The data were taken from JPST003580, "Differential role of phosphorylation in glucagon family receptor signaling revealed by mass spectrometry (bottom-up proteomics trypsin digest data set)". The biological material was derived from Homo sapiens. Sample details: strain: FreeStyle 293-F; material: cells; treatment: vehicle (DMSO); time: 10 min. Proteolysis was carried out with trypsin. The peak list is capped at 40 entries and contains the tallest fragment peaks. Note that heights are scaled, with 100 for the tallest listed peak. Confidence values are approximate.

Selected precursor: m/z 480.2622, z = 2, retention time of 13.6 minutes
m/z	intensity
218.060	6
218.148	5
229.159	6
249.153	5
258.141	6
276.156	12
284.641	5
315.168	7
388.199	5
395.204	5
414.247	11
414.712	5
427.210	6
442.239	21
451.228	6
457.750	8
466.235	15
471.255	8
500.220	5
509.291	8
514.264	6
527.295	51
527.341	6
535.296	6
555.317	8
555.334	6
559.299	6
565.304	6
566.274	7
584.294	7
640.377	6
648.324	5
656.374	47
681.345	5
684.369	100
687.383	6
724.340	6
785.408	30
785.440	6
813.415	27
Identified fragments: none made
ID: unidentified
Neutral mass: 958.510 Da